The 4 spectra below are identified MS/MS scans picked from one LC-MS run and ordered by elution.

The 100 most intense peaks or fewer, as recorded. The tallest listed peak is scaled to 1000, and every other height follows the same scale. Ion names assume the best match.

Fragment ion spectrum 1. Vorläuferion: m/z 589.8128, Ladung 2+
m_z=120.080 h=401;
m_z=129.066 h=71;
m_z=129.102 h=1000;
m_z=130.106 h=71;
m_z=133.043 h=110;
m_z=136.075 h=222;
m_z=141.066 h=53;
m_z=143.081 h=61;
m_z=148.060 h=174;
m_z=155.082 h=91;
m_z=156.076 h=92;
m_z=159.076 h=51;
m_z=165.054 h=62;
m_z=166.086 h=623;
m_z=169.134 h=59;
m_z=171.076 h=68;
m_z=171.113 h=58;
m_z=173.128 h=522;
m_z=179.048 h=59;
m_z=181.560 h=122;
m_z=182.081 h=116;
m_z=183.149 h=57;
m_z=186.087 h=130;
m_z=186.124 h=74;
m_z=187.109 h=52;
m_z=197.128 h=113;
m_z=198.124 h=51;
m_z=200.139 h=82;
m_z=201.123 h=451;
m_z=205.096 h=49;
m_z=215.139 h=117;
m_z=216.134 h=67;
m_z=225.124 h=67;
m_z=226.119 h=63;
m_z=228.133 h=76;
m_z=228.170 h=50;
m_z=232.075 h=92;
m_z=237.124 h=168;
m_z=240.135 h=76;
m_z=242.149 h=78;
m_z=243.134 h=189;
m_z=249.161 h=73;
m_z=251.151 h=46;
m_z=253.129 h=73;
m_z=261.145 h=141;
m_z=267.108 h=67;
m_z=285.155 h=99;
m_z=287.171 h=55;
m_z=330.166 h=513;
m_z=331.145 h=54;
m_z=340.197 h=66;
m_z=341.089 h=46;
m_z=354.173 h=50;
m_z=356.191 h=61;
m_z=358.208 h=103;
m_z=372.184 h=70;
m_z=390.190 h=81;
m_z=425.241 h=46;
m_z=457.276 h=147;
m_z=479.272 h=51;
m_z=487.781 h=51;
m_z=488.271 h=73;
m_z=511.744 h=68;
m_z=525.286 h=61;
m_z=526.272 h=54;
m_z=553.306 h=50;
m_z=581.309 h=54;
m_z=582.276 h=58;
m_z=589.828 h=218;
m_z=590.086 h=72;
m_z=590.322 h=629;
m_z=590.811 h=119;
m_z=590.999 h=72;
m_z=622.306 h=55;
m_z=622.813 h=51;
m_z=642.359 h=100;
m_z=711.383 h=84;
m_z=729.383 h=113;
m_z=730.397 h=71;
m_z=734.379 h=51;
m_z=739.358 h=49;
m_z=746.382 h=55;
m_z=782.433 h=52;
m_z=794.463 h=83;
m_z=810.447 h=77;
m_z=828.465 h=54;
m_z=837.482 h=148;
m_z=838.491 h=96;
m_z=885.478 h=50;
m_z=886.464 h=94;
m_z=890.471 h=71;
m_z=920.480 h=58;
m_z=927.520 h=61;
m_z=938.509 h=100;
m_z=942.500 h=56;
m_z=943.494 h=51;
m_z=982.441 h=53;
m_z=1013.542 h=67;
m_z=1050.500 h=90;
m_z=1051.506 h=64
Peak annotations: 166.086 (y1+ +F); 237.124 (y2+ +A); 159.076 (b2+ +TG); 287.171 (b3+ +K); 358.208 (b4+ +A); 457.276 (b5+ +V); 642.359 (b7+ +GQ); 729.383 (b8+ +S); 828.465 (b9+ +V); 885.478 (b10+ +G); 942.500 (b11+ +G); 1013.542 (b12+ +A); 141.066 (b2-H2O+); 340.197 (b4-H2O+); 711.383 (b8-H2O+); 356.191 (b8-H2O++); 810.447 (b9-H2O+); 186.087 (internal GGA); 228.133 (internal AVG); 285.155 (internal VGQ); 120.080 (imm(F))
Possible sequences:
1. TGKAVGQSVGGAF, 0.99
Modifications: none
Protein's organism: Homo sapiens
Observed mass: 1177.611 Da

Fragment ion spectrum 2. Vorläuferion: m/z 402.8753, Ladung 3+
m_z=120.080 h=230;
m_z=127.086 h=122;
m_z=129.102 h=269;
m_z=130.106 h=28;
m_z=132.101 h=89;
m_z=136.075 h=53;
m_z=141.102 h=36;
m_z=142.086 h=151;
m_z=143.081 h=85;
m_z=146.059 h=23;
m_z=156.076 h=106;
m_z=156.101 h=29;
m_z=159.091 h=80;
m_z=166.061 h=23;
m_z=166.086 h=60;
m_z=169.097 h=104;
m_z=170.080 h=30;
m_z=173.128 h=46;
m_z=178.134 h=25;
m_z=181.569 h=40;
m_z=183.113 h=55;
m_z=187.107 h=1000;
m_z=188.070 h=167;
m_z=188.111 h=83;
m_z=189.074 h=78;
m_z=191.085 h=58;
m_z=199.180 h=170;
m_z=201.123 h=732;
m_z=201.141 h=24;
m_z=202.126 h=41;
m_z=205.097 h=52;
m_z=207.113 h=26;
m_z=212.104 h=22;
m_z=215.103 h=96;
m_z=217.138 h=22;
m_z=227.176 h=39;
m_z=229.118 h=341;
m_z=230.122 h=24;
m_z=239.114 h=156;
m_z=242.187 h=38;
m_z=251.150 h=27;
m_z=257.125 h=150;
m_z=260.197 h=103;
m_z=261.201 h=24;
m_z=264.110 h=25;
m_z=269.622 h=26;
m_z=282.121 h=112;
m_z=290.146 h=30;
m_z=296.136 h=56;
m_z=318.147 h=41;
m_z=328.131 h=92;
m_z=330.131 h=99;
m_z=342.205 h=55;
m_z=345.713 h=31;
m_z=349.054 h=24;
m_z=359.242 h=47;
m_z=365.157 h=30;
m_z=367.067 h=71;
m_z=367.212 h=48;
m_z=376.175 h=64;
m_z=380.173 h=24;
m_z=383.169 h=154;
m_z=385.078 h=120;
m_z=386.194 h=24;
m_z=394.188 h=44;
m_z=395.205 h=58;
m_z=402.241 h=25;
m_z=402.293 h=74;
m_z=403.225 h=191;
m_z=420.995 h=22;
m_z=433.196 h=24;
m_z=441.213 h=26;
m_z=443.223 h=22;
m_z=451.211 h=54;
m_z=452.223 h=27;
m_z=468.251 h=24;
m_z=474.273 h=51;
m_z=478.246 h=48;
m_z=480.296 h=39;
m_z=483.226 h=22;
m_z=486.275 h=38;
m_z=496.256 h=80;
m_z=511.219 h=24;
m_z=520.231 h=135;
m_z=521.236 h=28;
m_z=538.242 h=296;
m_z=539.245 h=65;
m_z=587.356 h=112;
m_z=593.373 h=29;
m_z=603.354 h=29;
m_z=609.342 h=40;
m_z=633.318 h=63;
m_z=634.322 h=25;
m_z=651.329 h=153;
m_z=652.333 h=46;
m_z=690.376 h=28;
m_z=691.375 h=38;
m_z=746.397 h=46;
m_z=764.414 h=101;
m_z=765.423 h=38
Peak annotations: 156.076 (y1+ +H); 257.125 (y2+ +T); 394.188 (y3+ +H); 451.211 (y4+ +G); 538.242 (y5+ +S); 269.622 (y5++); 651.329 (y6+ +I); 764.414 (y7+ +L); 215.103 (b2+ +DV); 330.131 (b3+ +D); 443.223 (b4+ +I); 239.114 (y2-H2O+); 376.175 (y3-H2O+); 433.196 (y4-H2O+); 520.231 (y5-H2O+); 633.318 (y6-H2O+); 746.397 (y7-H2O+); 187.107 (a2+); 264.110 (internal SGH-H2O); 282.121 (internal SGH); 296.136 (internal GHT); 342.205 (internal DIL); 383.169 (internal SGHT); 395.205 (internal ISGH); 188.111 (a2+ iso1); 521.236 (y5-H2O+ iso1); 539.245 (y5+ iso1); 634.322 (y6-H2O+ iso1); 652.333 (y6+ iso1); 765.423 (y7+ iso1)
Possible sequences:
1. DVDILISGHTH, 0.99
Modifications: none
Protein's organism: Homo sapiens
Observed mass: 1205.604 Da

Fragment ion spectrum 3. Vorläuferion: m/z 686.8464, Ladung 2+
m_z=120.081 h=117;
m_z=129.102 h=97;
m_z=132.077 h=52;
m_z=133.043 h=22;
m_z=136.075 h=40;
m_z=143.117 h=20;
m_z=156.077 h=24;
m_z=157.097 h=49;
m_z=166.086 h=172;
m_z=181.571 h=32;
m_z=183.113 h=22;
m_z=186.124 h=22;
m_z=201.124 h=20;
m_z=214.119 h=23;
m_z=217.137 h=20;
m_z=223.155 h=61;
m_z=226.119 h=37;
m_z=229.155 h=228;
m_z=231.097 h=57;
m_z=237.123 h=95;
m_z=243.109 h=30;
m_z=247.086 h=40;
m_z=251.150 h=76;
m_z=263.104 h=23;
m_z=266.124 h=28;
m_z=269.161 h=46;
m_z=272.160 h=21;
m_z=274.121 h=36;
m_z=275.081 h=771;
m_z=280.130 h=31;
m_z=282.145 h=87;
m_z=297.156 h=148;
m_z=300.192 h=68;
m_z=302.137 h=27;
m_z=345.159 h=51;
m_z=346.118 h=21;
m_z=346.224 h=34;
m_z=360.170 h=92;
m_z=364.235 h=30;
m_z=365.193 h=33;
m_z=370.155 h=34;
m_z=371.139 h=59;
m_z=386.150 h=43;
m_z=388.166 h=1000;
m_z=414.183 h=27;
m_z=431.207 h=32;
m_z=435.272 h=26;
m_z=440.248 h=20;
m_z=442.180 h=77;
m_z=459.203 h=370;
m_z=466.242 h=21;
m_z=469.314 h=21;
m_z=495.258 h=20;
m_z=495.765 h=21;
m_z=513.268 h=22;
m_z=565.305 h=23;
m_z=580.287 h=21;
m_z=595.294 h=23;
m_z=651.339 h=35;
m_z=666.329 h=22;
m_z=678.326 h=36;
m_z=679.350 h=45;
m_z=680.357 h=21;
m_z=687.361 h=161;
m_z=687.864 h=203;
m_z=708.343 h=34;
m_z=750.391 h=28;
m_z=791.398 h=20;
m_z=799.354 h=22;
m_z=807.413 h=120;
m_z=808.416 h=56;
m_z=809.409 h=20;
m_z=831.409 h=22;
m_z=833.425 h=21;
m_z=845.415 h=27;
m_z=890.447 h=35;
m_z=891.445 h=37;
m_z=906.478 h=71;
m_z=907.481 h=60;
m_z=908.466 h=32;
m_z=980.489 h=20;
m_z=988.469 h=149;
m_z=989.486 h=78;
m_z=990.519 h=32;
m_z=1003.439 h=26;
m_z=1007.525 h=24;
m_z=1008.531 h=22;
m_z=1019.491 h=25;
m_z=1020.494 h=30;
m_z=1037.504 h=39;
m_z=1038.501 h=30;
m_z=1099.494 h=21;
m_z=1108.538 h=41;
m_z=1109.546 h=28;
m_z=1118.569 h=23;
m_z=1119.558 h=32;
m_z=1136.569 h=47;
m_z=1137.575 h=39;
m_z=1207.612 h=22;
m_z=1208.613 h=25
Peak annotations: 166.086 (y1+ +F); 237.123 (y2+ +A); 580.287 (y11++); 157.097 (b2+ +VG); 214.119 (b3+ +G); 679.350 (b8+); 807.413 (b9+ +Q); 906.478 (b10+ +V); 1007.525 (b11+ +T); 1136.569 (b12+ +E); 1207.612 (b13+ +A); 495.258 (b11-H2O++); 129.102 (a2+); 186.124 (a3+); 678.326 (prec-NH3++); 120.081 (imm(F)); 495.765 (b11-H2O++ iso1); 680.357 (b8+ iso1); 808.416 (b9+ iso1); 907.481 (b10+ iso1); 1008.531 (b11+ iso1); 1137.575 (b12+ iso1); 1208.613 (b13+ iso1)
Possible sequences:
1. VGGGATVHQVTEAF, 0.99
Modifications: none
Protein's organism: Homo sapiens
Observed mass: 1371.678 Da

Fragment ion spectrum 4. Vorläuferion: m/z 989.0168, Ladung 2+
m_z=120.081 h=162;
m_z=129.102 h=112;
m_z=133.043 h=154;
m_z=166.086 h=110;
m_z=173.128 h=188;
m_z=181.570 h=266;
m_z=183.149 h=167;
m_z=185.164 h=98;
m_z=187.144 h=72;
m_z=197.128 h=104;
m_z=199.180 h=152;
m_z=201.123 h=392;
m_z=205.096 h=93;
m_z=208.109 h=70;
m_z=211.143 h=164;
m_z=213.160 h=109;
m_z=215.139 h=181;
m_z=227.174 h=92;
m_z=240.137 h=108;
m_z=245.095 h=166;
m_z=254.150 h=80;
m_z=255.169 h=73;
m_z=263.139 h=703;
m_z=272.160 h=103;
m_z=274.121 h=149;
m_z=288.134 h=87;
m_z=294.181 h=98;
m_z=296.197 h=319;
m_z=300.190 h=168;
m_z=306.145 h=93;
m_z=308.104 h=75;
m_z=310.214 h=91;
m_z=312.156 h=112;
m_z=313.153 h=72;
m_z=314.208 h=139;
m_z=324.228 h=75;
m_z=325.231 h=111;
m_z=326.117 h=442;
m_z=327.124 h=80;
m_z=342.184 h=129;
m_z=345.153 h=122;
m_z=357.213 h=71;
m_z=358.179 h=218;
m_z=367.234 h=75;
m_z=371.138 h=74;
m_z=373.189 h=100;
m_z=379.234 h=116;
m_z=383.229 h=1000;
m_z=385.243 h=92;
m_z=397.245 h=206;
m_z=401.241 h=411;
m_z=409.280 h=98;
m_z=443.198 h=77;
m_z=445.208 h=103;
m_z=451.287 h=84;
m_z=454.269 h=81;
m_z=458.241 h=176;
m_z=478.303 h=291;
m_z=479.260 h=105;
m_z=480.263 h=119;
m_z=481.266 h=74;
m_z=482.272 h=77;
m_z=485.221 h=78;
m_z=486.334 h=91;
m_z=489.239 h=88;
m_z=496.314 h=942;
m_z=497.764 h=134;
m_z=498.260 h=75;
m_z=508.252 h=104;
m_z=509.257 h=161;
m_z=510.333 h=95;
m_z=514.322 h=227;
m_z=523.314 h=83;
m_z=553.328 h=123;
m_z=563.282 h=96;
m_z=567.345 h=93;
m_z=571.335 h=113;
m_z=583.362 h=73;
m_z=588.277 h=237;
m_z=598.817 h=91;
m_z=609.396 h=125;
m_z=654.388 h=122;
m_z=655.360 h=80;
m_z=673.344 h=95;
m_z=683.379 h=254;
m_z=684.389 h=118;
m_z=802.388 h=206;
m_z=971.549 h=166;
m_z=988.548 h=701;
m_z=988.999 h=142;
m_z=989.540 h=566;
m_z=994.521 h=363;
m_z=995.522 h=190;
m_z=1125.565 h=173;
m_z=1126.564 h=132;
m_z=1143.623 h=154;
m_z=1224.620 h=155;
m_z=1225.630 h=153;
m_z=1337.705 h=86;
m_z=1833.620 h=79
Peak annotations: 166.086 (y1+ +F); 326.117 (y2+ +C(+57.02)); 683.379 (b7+); 994.521 (b10+ +PVD); 497.764 (b10++); 1125.565 (b11+ +M); 563.282 (b11++); 1224.620 (b12+ +V); 1337.705 (b13+ +L); 308.104 (y2-H2O+); 327.124 (b4-H2O+); 120.081 (imm(F)); 133.043 (imm(C(cam))); 684.389 (b7+ iso1); 995.522 (b10+ iso1); 1126.564 (b11+ iso1); 1225.630 (b12+ iso1)
Possible sequences:
1. GGTEKPLPVDMVLISLC(+57.02)F as its M+1 isotope, 0.90
Modifications: carbamidomethylation on C17
Protein's organism: Homo sapiens
Observed mass: 1976.019 Da (M+1 peak)

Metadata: The sample was prepared from Homo sapiens. Peptides were produced with chymotrypsin as the protease. Run on Orbitrap Eclipse, fragmented with HCD.